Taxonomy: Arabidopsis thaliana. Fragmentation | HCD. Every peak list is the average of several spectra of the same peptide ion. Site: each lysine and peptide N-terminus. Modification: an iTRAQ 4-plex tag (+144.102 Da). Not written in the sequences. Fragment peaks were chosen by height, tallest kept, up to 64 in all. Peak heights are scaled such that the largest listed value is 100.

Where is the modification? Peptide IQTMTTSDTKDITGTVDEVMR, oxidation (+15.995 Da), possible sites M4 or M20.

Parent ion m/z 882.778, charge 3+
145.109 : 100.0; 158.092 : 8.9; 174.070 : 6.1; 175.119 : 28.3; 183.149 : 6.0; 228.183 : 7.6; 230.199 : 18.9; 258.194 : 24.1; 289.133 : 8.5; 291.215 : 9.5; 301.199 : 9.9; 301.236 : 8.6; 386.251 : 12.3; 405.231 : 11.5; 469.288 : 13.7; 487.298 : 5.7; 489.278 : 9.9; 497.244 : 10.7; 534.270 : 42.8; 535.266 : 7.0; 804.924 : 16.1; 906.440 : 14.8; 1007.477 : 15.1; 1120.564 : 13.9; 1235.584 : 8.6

Site assignment: M4 (IQTM[Oxidation]TTSDTKDITGTVDEVMR). The fragment evidence, y4 at 534.270, y13++ at 804.924 and y9 at 1007.477, agrees with M4 but not with M20.

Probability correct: 99%
Fragment matches: 145.109 (cleaved tag) | 158.092 (y1-NH3) | 175.119 (y1) | 230.199 (a1) | 258.194 (b1) | 289.133 (y2-NH3) | 386.251 (b2) | 405.231 (y3) | 469.288 (b3-H2O) | 487.298 (b3) | 489.278 (int. DTK) | 534.270 (y4) | 535.266 (y4 isotope) | 804.924 (y13++) | 906.440 (y8) | 1007.477 (y9) | 1120.564 (y10) | 1235.584 (y11)